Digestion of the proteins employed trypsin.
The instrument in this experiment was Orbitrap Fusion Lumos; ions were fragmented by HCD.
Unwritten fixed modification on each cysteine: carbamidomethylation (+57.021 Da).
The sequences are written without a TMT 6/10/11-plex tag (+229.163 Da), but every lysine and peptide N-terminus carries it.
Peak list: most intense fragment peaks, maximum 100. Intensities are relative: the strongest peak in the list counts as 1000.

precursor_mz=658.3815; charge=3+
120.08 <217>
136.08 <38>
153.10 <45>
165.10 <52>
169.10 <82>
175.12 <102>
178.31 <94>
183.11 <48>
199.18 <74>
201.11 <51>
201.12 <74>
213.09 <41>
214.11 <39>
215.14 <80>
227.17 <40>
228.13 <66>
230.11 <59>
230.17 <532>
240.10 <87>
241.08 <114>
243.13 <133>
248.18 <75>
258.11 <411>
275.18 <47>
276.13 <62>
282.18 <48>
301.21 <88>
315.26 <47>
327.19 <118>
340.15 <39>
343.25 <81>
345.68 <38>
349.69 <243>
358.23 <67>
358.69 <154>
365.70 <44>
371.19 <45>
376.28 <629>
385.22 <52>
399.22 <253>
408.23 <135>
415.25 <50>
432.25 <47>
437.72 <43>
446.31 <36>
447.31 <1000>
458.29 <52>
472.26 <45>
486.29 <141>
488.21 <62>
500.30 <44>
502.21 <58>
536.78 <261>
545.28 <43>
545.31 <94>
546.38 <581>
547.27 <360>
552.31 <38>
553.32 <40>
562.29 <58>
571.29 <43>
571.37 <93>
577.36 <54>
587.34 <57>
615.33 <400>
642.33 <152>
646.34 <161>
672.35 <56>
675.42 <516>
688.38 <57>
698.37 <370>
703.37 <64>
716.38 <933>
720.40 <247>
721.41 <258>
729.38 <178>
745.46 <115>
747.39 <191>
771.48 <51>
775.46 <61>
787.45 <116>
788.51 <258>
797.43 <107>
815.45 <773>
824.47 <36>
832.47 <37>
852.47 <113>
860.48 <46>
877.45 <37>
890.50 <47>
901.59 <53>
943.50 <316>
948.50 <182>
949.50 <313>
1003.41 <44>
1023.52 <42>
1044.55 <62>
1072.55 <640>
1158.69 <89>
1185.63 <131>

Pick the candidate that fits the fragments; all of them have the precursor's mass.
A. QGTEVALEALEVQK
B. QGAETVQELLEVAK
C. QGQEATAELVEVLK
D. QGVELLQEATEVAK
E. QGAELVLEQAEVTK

Option B.

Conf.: 0.99
Assigned peaks: 376.28 y1, 447.31 y2, 546.38 y3, 675.42 y4, 788.51 y5, 901.59 y6, 1158.69 y8, 358.23 b1, 415.25 b2, 486.29 b3, 615.33 b4, 716.38 b5, 815.45 b6, 943.50 b7, 1072.55 b8, 1185.63 b9, 771.48 y5-NH3, 698.37 b5-H2O, 797.43 b6-H2O, 458.29 a3, 587.34 a4, 688.38 a5, 787.45 a6, 1044.55 a8, 183.11 int TV-H2O, 199.18 int LL-CO, 201.12 int TV, 215.14 int EL-CO, 227.17 int LL, 228.13 int VQ, 230.11 int QE-CO, 240.10 int QE-H2O, 243.13 int EL, 258.11 int QE, 371.19 int QEL, 230.17 intact tag